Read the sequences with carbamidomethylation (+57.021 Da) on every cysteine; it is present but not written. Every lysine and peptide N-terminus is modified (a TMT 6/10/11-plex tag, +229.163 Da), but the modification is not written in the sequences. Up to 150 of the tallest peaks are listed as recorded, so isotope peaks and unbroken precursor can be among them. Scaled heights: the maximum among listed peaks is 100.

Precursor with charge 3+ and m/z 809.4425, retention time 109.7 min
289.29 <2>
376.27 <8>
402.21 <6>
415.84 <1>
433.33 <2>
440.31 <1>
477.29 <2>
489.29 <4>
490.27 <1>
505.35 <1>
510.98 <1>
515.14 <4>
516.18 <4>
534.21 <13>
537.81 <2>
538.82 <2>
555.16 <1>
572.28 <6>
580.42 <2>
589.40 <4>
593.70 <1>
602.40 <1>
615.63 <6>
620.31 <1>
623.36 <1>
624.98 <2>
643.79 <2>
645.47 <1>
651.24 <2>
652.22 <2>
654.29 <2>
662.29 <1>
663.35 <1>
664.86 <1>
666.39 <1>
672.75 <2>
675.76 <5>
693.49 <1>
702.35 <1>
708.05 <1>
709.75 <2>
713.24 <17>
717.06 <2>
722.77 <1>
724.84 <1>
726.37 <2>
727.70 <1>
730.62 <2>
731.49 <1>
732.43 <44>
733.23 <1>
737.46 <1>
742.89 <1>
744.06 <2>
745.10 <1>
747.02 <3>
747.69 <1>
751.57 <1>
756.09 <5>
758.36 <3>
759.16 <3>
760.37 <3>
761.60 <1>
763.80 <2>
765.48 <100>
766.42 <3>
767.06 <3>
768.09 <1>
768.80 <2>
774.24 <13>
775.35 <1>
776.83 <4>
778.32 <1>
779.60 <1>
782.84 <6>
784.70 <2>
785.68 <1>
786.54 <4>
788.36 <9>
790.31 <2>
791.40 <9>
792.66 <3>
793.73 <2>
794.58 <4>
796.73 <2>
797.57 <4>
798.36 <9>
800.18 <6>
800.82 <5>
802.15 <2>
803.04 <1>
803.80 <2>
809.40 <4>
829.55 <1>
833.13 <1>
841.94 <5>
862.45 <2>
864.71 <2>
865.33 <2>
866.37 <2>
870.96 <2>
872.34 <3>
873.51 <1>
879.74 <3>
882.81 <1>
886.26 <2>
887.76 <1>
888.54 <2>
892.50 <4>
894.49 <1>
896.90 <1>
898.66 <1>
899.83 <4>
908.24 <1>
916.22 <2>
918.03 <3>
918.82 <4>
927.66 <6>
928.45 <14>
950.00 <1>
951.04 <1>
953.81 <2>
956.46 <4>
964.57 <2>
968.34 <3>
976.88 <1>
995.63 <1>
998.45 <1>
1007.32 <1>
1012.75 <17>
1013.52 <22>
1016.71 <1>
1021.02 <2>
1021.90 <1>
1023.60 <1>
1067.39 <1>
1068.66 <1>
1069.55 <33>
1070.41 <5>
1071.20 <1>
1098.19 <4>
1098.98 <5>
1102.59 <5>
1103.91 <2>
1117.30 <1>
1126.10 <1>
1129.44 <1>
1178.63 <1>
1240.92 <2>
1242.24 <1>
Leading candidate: ISGETIFVTAPHEATAGIIGVN (confidence 0.99)
Modifications: only the fixed ones; Precursor error: +0.0 ppm; Bond coverage: 7 of 21; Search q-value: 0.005; Order not shown by the fragments: I1-A14, V21-N22
Ion assignments: [(1069.55, "b19^2"), (1013.52, "b18^2"), (928.45, "b16^2"), (798.36, "y9-NH3"), (572.28, "y6"), (841.94, "b14^2"), (892.50, "b15^2"), (1098.19, "b20^2"), (956.46, "b17^2"), (289.29, "y3")]

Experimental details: Sampled organism(s): Mus musculus. Protease used: trypsin. Acquired with CID fragmentation. Fragment tolerance: 0.5 m/z.